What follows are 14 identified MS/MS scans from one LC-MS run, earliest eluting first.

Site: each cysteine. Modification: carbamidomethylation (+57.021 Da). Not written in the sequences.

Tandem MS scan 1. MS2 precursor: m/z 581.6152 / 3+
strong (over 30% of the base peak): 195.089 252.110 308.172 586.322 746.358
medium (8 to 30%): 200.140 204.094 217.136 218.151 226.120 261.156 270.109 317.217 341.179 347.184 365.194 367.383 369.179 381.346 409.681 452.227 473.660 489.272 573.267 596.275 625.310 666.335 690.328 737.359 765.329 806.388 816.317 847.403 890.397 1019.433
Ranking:
* HNLPYVESHNYQNK (90%)
Chemical formula: C77H111N23O24 | Backbone bonds with an ion: 6 of 13 | Order not shown by the fragments: H1-N2, P4-Y5, V6-E7, S8-N10, Y11-Q12, N13-K14
Peak assignments: 252.110 is b(2), 261.156 is y(2), 347.184 is b(3)-H2O, 365.194 is b(3), 596.275 is b(10) 2+, 625.310 is b(5), 737.359 is y(12)-H2O 2+, 746.358 is y(12) 2+, 890.397 is y(7)

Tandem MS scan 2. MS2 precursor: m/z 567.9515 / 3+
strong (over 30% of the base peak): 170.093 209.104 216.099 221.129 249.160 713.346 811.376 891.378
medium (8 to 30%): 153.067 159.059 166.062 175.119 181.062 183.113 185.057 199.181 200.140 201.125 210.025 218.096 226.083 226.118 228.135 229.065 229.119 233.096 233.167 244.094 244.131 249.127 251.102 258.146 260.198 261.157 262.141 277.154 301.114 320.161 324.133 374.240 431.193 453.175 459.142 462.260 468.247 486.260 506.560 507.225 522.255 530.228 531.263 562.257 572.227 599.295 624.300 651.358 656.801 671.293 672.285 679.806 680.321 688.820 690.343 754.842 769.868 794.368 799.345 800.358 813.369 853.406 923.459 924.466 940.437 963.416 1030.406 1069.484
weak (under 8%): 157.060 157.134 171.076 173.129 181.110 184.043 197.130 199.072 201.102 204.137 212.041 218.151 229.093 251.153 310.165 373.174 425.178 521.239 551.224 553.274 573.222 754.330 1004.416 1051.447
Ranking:
* YILDKESYNNSIDK (99%)
Chemical formula: C75H116N18O27 | Backbone bonds with an ion: 9 of 13 | Order not shown by the fragments: Y1-I2, S11-I12, D13-K14
Peak assignments: 244.131 is y(2)-H2O, 249.160 is a(2), 262.141 is y(2), 277.154 is b(2), 373.174 is DKE internal, 462.260 is y(4), 486.260 is LDKE internal, 599.295 is y(10) 2+, 656.801 is y(11) 2+, 690.343 is y(6), 713.346 is y(12) 2+, 769.868 is b(13)-NH3 2+, 853.406 is y(7), 940.437 is y(8), 1069.484 is y(9)

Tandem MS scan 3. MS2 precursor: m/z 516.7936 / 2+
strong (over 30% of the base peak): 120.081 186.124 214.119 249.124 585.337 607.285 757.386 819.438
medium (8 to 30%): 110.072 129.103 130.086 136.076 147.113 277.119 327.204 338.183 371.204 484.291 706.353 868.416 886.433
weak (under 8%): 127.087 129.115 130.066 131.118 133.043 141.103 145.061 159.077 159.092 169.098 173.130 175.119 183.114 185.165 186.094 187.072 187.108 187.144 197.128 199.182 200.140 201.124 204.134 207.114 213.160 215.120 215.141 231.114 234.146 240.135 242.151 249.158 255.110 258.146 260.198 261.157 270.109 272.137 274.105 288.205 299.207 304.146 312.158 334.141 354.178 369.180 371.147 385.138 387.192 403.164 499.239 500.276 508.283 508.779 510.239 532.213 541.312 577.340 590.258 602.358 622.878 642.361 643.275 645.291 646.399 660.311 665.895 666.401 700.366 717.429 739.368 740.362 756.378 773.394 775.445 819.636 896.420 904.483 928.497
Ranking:
* KEELCLLK (90%)
Chemical formula: C45H81N11O14S | Backbone bonds with an ion: 7 of 7 | Order not shown by the fragments: none
Peak assignments: 129.103 is y(1)-H2O, 130.086 is y(1)-NH3, 133.043 is imm. C(cam), 147.113 is y(1), 240.135 is b(2)-H2O, 258.146 is b(2), 260.198 is y(2), 369.180 is b(3)-H2O, 387.192 is b(3), 500.276 is b(4), 508.283 is precursor-NH3 2+, 643.275 is b(5)-NH3, 646.399 is y(5), 660.311 is b(5), 756.378 is b(6)-NH3, 773.394 is b(6), 775.445 is y(6), 904.483 is y(7)

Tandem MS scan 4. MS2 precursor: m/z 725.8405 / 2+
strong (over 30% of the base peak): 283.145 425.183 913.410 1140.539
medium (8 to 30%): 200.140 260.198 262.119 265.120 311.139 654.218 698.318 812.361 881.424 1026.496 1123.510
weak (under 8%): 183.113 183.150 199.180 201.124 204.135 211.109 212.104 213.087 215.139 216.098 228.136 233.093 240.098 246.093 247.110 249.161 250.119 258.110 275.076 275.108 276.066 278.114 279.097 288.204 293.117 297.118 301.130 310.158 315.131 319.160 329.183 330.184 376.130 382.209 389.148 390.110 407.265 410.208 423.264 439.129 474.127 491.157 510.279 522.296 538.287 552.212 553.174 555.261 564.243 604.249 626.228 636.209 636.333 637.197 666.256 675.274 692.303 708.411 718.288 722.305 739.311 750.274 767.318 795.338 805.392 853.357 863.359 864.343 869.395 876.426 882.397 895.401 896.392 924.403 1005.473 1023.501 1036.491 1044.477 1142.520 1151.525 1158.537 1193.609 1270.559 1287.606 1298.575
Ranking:
* YFNITNCDYIK (99%)
Chemical formula: C66H95N15O20S | Backbone bonds with an ion: 9 of 10 | Order not shown by the fragments: I10-K11
Peak assignments: 200.140 is NI-CO internal, 215.139 is IT internal, 216.098 is TN internal, 228.136 is NI internal, 260.198 is y(2), 262.119 is FN internal, 276.066 is CD internal, 279.097 is DY internal, 283.145 is a(2), 311.139 is b(2), 329.183 is NIT internal, 376.130 is TNC internal, 390.110 is NCD internal, 423.264 is y(3), 425.183 is b(3), 439.129 is CDY internal, 491.157 is TNCD internal, 538.287 is y(4), 552.212 is CDYI internal, 553.174 is NCDY internal, 698.318 is y(5), 795.338 is y(6)-NH3, 812.361 is y(6), 895.401 is y(7)-H2O, 896.392 is y(7)-NH3, 913.410 is y(7), 1026.496 is y(8), 1123.510 is y(9)-NH3, 1140.539 is y(9), 1287.606 is y(10)

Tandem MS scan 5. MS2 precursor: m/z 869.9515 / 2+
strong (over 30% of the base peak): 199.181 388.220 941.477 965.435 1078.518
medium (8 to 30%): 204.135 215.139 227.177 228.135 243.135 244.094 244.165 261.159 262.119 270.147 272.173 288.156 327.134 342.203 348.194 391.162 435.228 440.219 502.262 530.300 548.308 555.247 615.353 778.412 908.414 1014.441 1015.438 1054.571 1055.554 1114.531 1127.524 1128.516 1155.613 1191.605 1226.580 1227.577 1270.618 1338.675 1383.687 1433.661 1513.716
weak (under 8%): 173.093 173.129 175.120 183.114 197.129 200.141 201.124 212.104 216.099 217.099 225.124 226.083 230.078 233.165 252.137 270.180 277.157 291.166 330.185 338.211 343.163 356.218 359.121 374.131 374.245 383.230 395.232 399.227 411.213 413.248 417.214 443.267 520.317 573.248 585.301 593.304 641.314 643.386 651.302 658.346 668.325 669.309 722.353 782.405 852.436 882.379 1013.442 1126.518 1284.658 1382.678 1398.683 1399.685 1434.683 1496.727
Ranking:
* ISSLFLIGGEEGTYPR (90%)
Chemical formula: C79H123N19O25 | Backbone bonds with an ion: 11 of 15 | Order not shown by the fragments: I1-S2, G9-E10, G12-Y14
Peak assignments: 173.129 is a(2), 175.120 is y(1), 183.114 is b(2)-H2O, 201.124 is b(2), 226.083 is GGE-H2O internal, 228.135 is IGG internal, 244.094 is GGE internal, 270.147 is b(3)-H2O, 272.173 is y(2), 288.156 is b(3), 330.185 is SLF-H2O internal, 348.194 is SLF internal, 374.245 is LFL internal, 383.230 is b(4)-H2O, 435.228 is SSLF internal, 520.317 is a(5), 530.300 is b(5)-H2O, 548.308 is b(5), 593.304 is y(5), 643.386 is b(6)-H2O, 722.353 is y(6), 908.414 is y(8), 965.435 is y(9), 1078.518 is y(10), 1191.605 is y(11), 1338.675 is y(12)
Looks chimeric with: FNEIEEDVSIYGVFDGHGGPNVSK, 3+, precursor 870.41. Ions: 262.119 is b(2), 391.162 is b(3), 852.436 is y(9), 1114.531 is y(11), 1270.618 is y(13)

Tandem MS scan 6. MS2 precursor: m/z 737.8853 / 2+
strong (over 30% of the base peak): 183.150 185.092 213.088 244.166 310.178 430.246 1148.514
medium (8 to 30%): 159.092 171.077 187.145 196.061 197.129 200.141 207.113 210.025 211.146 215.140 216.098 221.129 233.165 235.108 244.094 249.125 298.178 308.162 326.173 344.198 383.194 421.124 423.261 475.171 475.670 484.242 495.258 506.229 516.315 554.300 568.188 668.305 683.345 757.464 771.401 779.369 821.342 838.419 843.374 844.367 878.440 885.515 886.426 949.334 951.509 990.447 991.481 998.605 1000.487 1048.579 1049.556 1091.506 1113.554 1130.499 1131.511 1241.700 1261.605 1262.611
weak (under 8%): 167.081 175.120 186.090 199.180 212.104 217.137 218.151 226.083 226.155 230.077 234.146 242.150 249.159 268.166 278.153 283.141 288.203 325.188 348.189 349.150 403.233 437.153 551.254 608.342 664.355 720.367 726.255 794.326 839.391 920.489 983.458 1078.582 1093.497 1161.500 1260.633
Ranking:
* LTFINDYIFNSK (90%)
Chemical formula: C70H103N15O20 | Backbone bonds with an ion: 9 of 11 | Order not shown by the fragments: L1-T2, S11-K12
Peak assignments: 187.145 is a(2), 197.129 is b(2)-H2O, 215.140 is b(2), 234.146 is y(2), 344.198 is b(3)-H2O, 348.189 is y(3), 495.258 is y(4), 608.342 is y(5), 771.401 is y(6), 886.426 is y(7), 983.458 is y(8)-NH3, 1000.487 is y(8), 1113.554 is y(9), 1260.633 is y(10)
Looks chimeric with: DPIGTFCEMLYK, 2+, precursor 737.34. Ions: 213.088 is b(2), 310.178 is y(2), 326.173 is b(3), 383.194 is b(4), 423.261 is y(3), 484.242 is b(5), 554.300 is y(4), 683.345 is y(5), 843.374 is y(6), 990.447 is y(7), 1148.514 is y(9), 1261.605 is y(10)

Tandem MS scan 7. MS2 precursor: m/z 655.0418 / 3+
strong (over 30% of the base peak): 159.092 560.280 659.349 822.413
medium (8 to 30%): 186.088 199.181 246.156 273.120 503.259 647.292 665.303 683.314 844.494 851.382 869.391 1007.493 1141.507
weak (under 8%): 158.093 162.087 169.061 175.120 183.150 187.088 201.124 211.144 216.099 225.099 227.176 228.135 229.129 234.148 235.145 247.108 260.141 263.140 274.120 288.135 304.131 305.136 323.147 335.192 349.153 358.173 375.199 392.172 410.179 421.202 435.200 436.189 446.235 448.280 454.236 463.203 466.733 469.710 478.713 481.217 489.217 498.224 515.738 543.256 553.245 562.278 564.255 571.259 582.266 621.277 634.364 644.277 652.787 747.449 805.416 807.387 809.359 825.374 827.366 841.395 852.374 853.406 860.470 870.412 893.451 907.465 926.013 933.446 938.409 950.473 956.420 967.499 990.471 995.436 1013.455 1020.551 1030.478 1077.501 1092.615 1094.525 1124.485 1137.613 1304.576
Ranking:
* ILQVDSHNIVPIWITSK (90%)
Chemical formula: C91H147N23O25 | Backbone bonds with an ion: 9 of 16 | Order not shown by the fragments: Q3-N8, S16-K17
Peak assignments: 159.092 is y(3)-H2O 2+, 199.181 is a(2), 227.176 is b(2), 234.148 is y(2), 335.192 is y(3), 448.280 is y(4), 454.236 is b(8) 2+, 634.364 is y(5), 747.449 is y(6), 844.494 is y(7), 860.470 is y(15)-NH3 2+, 907.465 is b(8), 1020.551 is b(9)
Looks chimeric with: NAHSATTWSGQYVGGAEAR, 3+, precursor 654.98. Ions: 175.120 is y(1), 186.088 is b(2), 246.156 is y(2), 323.147 is b(3), 375.199 is y(3), 410.179 is b(4), 446.235 is y(4), 481.217 is b(5), 503.259 is y(5), 560.280 is y(6), 582.266 is b(6), 659.349 is y(7), 683.314 is b(7), 822.413 is y(8), 869.391 is b(8), 950.473 is y(9), 956.420 is b(9), 1007.493 is y(10), 1094.525 is y(11), 1141.507 is b(11), 1304.576 is b(12)

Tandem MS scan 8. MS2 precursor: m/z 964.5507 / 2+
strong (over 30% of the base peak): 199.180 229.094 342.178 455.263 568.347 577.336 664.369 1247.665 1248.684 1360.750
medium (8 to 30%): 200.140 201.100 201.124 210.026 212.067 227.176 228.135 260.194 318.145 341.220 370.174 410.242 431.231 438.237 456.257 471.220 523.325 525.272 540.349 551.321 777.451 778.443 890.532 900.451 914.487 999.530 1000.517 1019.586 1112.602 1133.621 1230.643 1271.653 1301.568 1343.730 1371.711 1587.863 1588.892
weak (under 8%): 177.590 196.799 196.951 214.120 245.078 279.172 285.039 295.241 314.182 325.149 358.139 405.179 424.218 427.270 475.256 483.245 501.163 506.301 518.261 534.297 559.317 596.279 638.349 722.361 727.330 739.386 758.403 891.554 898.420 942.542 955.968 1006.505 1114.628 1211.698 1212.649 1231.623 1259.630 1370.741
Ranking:
* LINNIINNEILSPGYIK (99%)
Chemical formula: C88H146N22O26 | Backbone bonds with an ion: 11 of 16 | Order not shown by the fragments: P13-K17
Peak assignments: 199.180 is a(2), 200.140 is IN-CO internal, 201.100 is NN-CO internal, 201.124 is LS internal, 227.176 is b(2), 228.135 is IN internal, 229.094 is NN internal, 318.145 is PGY internal, 341.220 is b(3), 342.178 is INN internal, 358.139 is NNE internal, 405.179 is SPGY internal, 427.270 is a(4), 431.231 is PGYI internal, 438.237 is b(4)-NH3, 455.263 is b(4), 471.220 is INNE internal, 540.349 is a(5), 551.321 is b(5)-NH3, 568.347 is b(5), 577.336 is y(5), 664.369 is y(6), 777.451 is y(7), 778.443 is b(7)-NH3, 890.532 is y(8), 1019.586 is y(9), 1133.621 is y(10), 1230.643 is y(11)-NH3, 1247.665 is y(11), 1343.730 is y(12)-NH3, 1360.750 is y(12)

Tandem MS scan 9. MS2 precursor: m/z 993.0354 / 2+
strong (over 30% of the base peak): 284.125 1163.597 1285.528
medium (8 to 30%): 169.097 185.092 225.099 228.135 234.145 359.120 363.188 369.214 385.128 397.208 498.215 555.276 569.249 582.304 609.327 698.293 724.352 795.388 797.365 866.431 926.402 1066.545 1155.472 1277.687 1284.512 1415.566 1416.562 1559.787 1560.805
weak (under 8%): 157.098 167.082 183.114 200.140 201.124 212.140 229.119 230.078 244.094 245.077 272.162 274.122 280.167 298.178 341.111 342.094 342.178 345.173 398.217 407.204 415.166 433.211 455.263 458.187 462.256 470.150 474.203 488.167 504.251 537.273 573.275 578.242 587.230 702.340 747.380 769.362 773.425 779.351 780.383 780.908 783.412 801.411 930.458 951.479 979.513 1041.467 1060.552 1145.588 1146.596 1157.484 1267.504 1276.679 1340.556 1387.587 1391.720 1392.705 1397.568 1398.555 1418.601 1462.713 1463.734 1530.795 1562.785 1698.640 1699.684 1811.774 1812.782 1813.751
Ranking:
* NLNIIDLEKDVQNLTDK (90%)
Chemical formula: C85H145N23O31 | Backbone bonds with an ion: 4 of 16 | Order not shown by the fragments: N1-L2, I5-L14, T15-K17
Peak assignments: 200.140 is a(2), 228.135 is b(2), 342.178 is b(3), 345.173 is y(3)-H2O, 363.188 is y(3), 455.263 is b(4), 1530.795 is y(13)
Looks chimeric with: SHCIAEVENDEMPADLPSLAADFVESK, 3+, precursor 992.13. Ions: 225.099 is b(2), 234.145 is y(2), 385.128 is b(3), 462.256 is y(4), 498.215 is b(4), 569.249 is b(5), 609.327 is y(5), 698.293 is b(6), 724.352 is y(6), 795.388 is y(7), 797.365 is b(7), 866.431 is y(8), 926.402 is b(8), 979.513 is y(9), 1066.545 is y(10), 1155.472 is b(10), 1163.597 is y(11), 1276.679 is y(12), 1284.512 is b(11), 1415.566 is b(12)

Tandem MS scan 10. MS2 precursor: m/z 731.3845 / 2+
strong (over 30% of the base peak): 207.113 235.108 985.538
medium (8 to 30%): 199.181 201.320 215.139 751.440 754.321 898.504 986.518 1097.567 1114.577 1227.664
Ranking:
* SFLESFYQSLIK (90%)
Chemical formula: C70H104N14O20 | Backbone bonds with an ion: 5 of 11 | Order not shown by the fragments: S1-F2, Y7-K12
Peak assignments: 207.113 is a(2), 235.108 is b(2), 751.440 is y(6), 898.504 is y(7), 985.538 is y(8), 1114.577 is y(9), 1227.664 is y(10)

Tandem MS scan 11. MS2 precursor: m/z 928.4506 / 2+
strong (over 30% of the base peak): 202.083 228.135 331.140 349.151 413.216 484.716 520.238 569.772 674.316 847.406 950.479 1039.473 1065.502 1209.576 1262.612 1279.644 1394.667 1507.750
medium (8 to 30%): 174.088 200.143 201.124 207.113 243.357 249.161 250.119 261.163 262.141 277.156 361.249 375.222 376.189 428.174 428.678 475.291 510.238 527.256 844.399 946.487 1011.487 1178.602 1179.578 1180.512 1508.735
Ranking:
* NSFLDTLDYIFNHEK (99%)
Chemical formula: C85H122N20O27 | Backbone bonds with an ion: 9 of 14 | Order not shown by the fragments: N1-S2, Y9-F11, H13-K15
Peak assignments: 174.088 is a(2), 202.083 is b(2), 249.161 is YI-CO internal, 261.163 is FL internal, 277.156 is YI internal, 331.140 is b(3)-H2O, 349.151 is b(3), 376.189 is FLD internal, 413.216 is y(3), 510.238 is y(4)-NH3, 527.256 is y(4), 950.479 is y(7), 1065.502 is y(8), 1178.602 is y(9), 1262.612 is y(10)-NH3, 1279.644 is y(10), 1394.667 is y(11), 1507.750 is y(12)

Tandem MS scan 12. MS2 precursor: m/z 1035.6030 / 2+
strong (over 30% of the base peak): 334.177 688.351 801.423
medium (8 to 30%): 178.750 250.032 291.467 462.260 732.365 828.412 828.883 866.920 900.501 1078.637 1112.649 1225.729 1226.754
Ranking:
* GYIVGQNIILVVLPEVESK (90%)
Chemical formula: C96H160N22O28 | Backbone bonds with an ion: 8 of 18 | Order not shown by the fragments: G1-I3, V4-N7, L10-V11, P14-E15, V16-K19
Peak assignments: 334.177 is b(3), 462.260 is y(4), 688.351 is y(6), 732.365 is b(7), 801.423 is y(7), 828.412 is b(8)-NH3, 900.501 is y(8), 1112.649 is y(10), 1225.729 is y(11)

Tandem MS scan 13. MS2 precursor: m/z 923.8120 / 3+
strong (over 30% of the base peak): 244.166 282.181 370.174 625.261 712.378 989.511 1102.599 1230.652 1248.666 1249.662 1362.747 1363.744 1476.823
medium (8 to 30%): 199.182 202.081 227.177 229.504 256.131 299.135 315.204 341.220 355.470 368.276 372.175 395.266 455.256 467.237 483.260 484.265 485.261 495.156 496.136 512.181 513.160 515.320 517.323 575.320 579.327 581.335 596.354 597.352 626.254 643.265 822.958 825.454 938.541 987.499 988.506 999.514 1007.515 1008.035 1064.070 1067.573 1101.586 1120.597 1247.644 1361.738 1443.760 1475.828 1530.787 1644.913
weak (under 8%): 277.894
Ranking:
* EGNDNLILEQLSNVYEIIHSNNLK (90%)
Chemical formula: C120H193N33O42 | Backbone bonds with an ion: 11 of 23 | Order not shown by the fragments: E1-N5, L8-L11, N13-V14, S20-K24
Peak assignments: 341.220 is NLI internal, 512.181 is b(5)-H2O, 513.160 is b(5)-NH3, 575.320 is y(5), 625.261 is b(6)-H2O, 643.265 is b(6), 712.378 is y(6), 825.454 is y(7), 938.541 is y(8), 1007.515 is y(17) 2+, 1064.070 is y(18) 2+, 1067.573 is y(9), 1120.597 is y(19) 2+, 1230.652 is y(10), 1443.760 is y(12), 1530.787 is y(13)

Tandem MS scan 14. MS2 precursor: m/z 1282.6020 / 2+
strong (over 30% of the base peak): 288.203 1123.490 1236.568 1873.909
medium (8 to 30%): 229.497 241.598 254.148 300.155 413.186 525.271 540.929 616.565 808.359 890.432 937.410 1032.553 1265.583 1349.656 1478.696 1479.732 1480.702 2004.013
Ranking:
* EGIMMEPNALELLWESTCGDIR (90%)
Chemical formula: C109H174N28O37S3 | Backbone bonds with an ion: 9 of 21 | Order not shown by the fragments: E1-I3, M4-E6, P7-L10, S16-D20, I21-R22
Peak assignments: 288.203 is y(2), 300.155 is b(3), 413.186 is b(4)-H2O, 808.359 is y(7), 937.410 is y(8), 1123.490 is y(9), 1236.568 is y(10), 1349.656 is y(11), 1478.696 is y(12), 1873.909 is y(16)

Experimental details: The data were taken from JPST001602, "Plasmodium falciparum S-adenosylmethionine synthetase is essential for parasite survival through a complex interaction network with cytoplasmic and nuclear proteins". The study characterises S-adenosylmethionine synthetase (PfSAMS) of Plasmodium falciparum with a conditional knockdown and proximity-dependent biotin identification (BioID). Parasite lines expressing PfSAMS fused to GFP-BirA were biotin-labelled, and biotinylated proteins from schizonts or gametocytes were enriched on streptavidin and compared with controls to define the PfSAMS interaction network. Protein cleavage by trypsin. Fragmented by HCD.